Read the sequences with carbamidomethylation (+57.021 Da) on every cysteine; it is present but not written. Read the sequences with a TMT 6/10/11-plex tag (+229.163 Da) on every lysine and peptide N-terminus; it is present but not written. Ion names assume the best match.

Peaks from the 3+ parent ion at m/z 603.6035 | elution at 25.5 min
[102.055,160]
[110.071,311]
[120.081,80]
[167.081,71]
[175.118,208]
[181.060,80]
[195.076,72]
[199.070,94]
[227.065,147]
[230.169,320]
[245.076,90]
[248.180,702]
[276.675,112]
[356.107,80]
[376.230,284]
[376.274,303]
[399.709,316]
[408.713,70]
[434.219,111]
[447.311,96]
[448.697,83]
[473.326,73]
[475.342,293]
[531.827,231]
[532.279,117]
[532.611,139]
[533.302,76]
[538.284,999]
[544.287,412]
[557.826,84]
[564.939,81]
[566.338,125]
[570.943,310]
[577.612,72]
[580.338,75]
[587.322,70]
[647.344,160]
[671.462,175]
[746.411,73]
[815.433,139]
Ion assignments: y1 (175.118), y5 (533.302), y6 (647.344), y7 (746.411), b5^2+ (448.697), y8-H3PO4 (815.433), b3-H3PO4^2+ (276.675), b5-H3PO4^2+ (399.709), p-H3PO4^3+ (570.943), tag ion (230.169)
Interpretation: RPS[Phospho]MDS[Phospho]VNSASLR (secure, 99%)
Formula: C64[13C]4H120N21[15N]O29P2S; Precursor mass error: -0.3 ppm; Explained intensity: 24%; Cleavages seen: 5 of 12; Stretches of unproven order: R1-D5, S9-L12

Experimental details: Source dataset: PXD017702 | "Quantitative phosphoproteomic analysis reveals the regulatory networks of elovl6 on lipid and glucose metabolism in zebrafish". Derived from Danio rerio. Experimental condition: material: liver; extract: IMAC phosphopeptide enrichment; tmt mix: wild type and elovl6 knockout livers. The enzyme used for digestion was trypsin. The instrument in this experiment was Q Exactive Plus; ions were fragmented by HCD.